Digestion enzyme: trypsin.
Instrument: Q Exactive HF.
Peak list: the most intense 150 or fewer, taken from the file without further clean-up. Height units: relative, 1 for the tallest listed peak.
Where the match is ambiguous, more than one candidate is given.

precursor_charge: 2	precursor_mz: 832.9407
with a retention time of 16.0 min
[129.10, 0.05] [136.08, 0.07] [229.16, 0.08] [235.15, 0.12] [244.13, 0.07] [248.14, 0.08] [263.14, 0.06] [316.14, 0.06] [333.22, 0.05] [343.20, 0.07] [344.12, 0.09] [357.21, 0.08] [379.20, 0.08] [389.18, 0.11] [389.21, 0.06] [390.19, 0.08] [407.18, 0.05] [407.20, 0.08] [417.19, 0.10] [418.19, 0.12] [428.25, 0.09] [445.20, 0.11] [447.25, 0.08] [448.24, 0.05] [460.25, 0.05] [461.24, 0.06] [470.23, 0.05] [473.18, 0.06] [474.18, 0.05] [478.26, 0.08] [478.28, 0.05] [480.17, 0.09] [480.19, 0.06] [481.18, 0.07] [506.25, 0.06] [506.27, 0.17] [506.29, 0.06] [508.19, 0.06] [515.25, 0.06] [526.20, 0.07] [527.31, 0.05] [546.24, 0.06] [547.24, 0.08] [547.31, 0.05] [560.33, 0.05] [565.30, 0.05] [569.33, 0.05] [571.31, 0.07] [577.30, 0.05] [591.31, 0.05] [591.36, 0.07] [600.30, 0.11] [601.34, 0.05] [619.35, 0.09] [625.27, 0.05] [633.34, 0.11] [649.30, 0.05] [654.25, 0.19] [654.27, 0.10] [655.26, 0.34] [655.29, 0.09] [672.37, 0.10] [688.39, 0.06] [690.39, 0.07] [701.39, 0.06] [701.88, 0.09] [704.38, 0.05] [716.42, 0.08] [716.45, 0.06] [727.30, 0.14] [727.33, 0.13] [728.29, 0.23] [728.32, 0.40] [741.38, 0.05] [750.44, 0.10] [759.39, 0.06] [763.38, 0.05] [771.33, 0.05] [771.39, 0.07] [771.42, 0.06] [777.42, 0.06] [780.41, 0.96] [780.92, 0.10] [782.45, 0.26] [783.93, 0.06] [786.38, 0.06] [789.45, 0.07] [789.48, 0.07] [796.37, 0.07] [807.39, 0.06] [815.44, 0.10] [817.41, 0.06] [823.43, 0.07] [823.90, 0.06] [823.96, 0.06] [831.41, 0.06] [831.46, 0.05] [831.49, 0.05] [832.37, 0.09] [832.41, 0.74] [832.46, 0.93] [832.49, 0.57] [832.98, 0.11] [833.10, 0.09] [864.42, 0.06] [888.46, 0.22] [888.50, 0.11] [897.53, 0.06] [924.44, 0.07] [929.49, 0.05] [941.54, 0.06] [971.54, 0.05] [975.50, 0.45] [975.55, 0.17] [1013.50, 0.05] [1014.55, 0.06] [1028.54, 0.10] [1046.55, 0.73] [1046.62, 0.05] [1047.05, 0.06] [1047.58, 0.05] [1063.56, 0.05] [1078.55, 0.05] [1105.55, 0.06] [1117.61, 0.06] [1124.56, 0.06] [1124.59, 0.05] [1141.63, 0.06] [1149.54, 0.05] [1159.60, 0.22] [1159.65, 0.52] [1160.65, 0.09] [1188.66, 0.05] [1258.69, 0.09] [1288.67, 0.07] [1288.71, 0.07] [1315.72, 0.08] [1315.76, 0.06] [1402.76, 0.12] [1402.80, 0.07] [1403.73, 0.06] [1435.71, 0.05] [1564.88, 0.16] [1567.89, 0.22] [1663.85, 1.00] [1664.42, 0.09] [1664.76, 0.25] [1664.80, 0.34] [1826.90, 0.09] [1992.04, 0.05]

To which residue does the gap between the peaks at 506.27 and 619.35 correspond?
The difference is 113.08, which corresponds to leucine or isoleucine (L/I), residue mass 113.08.

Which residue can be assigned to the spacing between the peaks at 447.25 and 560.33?
The gap equals 113.08 and corresponds to leucine or isoleucine (L/I), which has a residue mass of 113.08.

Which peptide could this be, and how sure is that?
VYSGVLASGDGVINSVK
Estimated probability: 99%

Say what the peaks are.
[(333.22, "y3 +SVK"), (447.25, "y4 +N"), (560.33, "y5 +I"), (716.42, "y7 +GV"), (888.46, "y9 +GD"), (975.50, "y10 +S"), (1046.55, "y11 +A"), (1159.65, "y12 +L"), (1258.69, "y13 +V"), (1315.72, "y14 +G"), (1402.76, "y15 +S"), (701.88, "y15^2+"), (263.14, "b2 +VY"), (506.27, "b5 +SGV"), (619.35, "b6 +L"), (690.39, "b7 +A"), (777.42, "b8 +S"), (1105.55, "b12"), (229.16, "y2-NH3"), (1028.54, "y11-H2O"), (1141.63, "y12-H2O"), (571.31, "y12-H2O^2+"), (389.18, "b4-H2O"), (601.34, "b6-H2O"), (672.37, "b7-H2O"), (759.39, "b8-H2O"), (235.15, "a2"), (136.08, "imm Y"), (1160.65, "y12 M+1")]

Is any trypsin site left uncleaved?
None were missed.

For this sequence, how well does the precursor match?
Error -6.8 ppm vs. calculated m/z 832.9463.

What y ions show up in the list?
y3, y4, y5, y7, y9, y10, y11, y12, y13, y14 and y15.